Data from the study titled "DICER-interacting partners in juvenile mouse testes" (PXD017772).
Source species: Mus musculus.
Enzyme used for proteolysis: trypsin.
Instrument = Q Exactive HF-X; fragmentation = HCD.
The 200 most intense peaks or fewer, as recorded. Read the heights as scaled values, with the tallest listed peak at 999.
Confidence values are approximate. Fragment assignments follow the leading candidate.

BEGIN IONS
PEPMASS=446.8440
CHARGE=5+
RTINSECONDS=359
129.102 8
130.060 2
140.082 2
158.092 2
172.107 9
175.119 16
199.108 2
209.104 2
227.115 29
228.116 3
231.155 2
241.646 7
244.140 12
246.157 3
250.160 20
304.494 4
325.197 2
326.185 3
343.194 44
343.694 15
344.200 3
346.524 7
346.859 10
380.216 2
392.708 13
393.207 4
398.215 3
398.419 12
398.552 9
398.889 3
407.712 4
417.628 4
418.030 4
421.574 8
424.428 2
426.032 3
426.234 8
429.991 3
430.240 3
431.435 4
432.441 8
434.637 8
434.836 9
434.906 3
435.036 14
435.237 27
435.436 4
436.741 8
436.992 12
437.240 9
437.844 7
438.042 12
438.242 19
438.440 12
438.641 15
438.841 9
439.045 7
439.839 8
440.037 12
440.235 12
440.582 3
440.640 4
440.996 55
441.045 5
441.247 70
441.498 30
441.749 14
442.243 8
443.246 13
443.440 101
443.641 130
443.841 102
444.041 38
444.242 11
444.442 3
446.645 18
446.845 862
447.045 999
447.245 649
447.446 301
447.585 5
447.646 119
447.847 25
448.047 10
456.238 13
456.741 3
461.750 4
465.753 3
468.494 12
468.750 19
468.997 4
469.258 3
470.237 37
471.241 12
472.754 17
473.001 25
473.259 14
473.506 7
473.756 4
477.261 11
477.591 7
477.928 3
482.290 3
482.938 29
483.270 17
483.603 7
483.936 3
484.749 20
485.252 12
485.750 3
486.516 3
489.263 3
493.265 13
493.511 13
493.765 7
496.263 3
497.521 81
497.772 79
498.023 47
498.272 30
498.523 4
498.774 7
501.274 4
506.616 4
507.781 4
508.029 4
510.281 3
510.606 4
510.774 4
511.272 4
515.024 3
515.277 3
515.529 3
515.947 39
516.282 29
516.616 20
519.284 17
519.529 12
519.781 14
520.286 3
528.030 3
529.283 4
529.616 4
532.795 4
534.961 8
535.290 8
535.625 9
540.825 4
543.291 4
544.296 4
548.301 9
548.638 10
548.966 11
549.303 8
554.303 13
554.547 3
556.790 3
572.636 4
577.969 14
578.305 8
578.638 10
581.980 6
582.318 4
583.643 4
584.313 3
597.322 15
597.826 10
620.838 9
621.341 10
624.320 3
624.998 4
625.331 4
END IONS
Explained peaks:
| m/z | ion |
|---|---|
| 175.119 | y1+ |
| 246.157 | y2+ |
| 172.107 | y3++ |
| 250.160 | y4++ |
| 343.194 | y6++ |
| 407.712 | y7++ |
| 456.238 | y8++ |
| 304.494 | y8+++ |
| 484.749 | y9++ |
| 597.322 | y11++ |
| 398.552 | y11+++ |
| 482.938 | y13+++ |
| 398.215 | y18^5 |
| 244.140 | b2+ |
| 470.237 | b4+ |
| 392.708 | b7++ |
| 519.284 | b9++ |
| 346.524 | b9+++ |
| 421.574 | b11+++ |
| 440.582 | b12+++ |
| 515.947 | b14+++ |
| 534.961 | b15+++ |
| 577.969 | b16+++ |
| 158.092 | y1-NH3+ |
| 325.197 | y3-H2O+ |
| 326.185 | y3-NH3+ |
| 482.290 | y4-NH3+ |
| 241.646 | y4-NH3++ |
| 227.115 | b2-NH3+ |
| 510.281 | b9-H2O++ |
| 510.774 | b9-NH3++ |
| 442.243 | a4+ |
| 443.246 | precursor-H2O^5 |
| 443.440 | precursor-NH3^5 |
| 446.845 | precursor^5 |
| 228.116 | b2-NH3+ iso1 |
| 343.694 | y6++ iso1 |
| 346.859 | b9+++ iso1 |
| 393.207 | b7++ iso1 |
| 398.889 | y11+++ iso1 |
| 443.641 | precursor-NH3^5 iso1 |
| 443.841 | precursor-NH3^5 iso2 |
| 444.041 | precursor-NH3^5 iso3 |
| 447.045 | precursor^5 iso1 |
| 447.245 | precursor^5 iso2 |
| 447.446 | precursor^5 iso3 |
| 456.741 | y8++ iso1 |
| 471.241 | b4+ iso1 |
| 483.270 | y13+++ iso1 |
| 483.603 | y13+++ iso2 |
| 483.936 | y13+++ iso3 |
| 485.252 | y9++ iso1 |
| 485.750 | y9++ iso2 |
| 511.272 | b9-NH3++ iso1 |
| 516.282 | b14+++ iso1 |
| 516.616 | b14+++ iso2 |
| 519.781 | b9++ iso1 |
| 520.286 | b9++ iso2 |
| 578.305 | b16+++ iso1 |
| 578.638 | b16+++ iso2 |
| 597.826 | y11++ iso1 |
Proposed sequence: SRPETGRPRPKGPEGERPAR
How sure: secure
Calculated monoisotopic mass: 2229.1839 Da
Precursor error: -0.1 ppm
Matched intensity: 75%
Cleavages seen: 13 of 19
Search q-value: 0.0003
Residues whose order the peaks leave open: S1-R2, P3-E4, T5-R7, P8-R9, P10-K11